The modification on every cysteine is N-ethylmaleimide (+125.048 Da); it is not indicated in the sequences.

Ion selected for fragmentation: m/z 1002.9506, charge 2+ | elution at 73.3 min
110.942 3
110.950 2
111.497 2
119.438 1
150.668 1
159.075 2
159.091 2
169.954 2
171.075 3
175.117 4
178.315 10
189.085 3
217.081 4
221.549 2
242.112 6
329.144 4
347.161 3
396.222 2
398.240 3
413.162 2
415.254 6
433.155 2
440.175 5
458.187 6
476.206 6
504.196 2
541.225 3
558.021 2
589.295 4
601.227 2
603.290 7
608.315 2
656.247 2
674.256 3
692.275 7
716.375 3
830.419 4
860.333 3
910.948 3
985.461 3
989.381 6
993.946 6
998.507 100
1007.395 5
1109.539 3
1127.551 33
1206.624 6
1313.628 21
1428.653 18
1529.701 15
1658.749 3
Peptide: TSASETDWEPANICSIR [very strong, 99%]
PTMs: only the fixed ones; Bond coverage: 11 of 16; Observed mass: 2003.887 Da
Assigned peaks: 175.117 = y1; 603.290 = y4; 716.375 = y5; 830.419 = y6; 998.507 = y8; 1127.551 = y9; 1313.628 = y10; 1428.653 = y11; 1529.701 = y12; 1658.749 = y13; 189.085 = b2; 692.275 = b7; 1007.395 = b9; 1109.539 = y9-18; 171.075 = b2-18; 242.112 = b3-18; 329.144 = b4-18; 458.187 = b5-18; 674.256 = b7-18; 860.333 = b8-18; 989.381 = b9-18; 993.946 = p-18^2; 159.075 = SA internal; 217.081 = SE internal; 396.222 = PANI internal; 433.155 = SETD internal; 159.091 = imm W

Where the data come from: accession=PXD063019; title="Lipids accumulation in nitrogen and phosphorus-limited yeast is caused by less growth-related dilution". Species in the dataset: Yarrowia lipolytica and Rhodotorula toruloides. For digestion, trypsin was used. Fragmentation: HCD.